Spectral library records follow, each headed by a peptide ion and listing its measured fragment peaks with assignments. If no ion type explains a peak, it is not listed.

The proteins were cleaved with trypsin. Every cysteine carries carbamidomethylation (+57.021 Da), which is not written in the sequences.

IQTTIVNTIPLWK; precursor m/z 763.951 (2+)
129.102 22% y1-H2O+
130.086 8% y1-NH3+
147.113 16% y1+
159.092 12% imm(W)
183.150 12% int(IP-CO)
197.129 7% int(TI-H2O)
211.144 11% int(IP)
215.139 7% int(TI)
225.123 15% b2-NH3+
242.150 46% b2+
325.188 8% b3-H2O+
333.192 22% y2+
343.199 11% b3+
426.236 17% b4-H2O+
543.329 100% y4+
871.505 18% b8+
970.576 26% y8+
1083.661 8% y9+
1184.715 11% y10+
1285.759 25% y11+
Conf.: 0.85
Next best: IQTTLVNTIPLWK 0.10

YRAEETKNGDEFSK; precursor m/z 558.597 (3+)
120.081 10% imm(F)
129.102 100% y1-H2O+
130.086 16% y1-NH3+
147.113 28% y1+
234.144 18% y2+
381.211 8% y3+
488.230 10% b8-NH3++
513.247 13% y9++
520.250 12% b4+
552.921 23% precursor-NH3+++
582.768 8% b10++
649.292 33% b5+
682.306 21% y6+
722.340 7% a6+
750.341 27% b6+
796.346 37% y7+
878.430 11% b7+
Conf.: 0.99

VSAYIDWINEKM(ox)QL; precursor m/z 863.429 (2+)
136.076 68% imm(Y)
159.091 29% imm(W)
159.113 17% a2+
169.097 39% b2-H2O+
187.107 26% b2+
207.112 25% int(AY-CO)
235.107 20% int(AY)
240.134 100% b3-H2O+
242.150 35% y2-H2O+
243.133 16% y2-NH3+
258.144 64% b3+
322.140 48% int(SAY)
392.181 20% int(YID)
393.214 74% a4+
407.189 26% y3+
415.199 16% int(IDW)
421.208 51% b4+
435.222 26% int(SAYI)
471.295 16% y4-CH4SO+
535.291 52% y4+
649.314 21% b6+
664.337 24% y5+
761.351 21% y6-NH3+
778.378 74% y6+
835.401 20% b7+
891.462 37% y7+
1077.537 35% y8+
1128.573 32% y9-CH4SO+
1175.538 20% y9-NH3+
1192.563 68% y9+
1305.648 26% y10+
Conf.: 0.99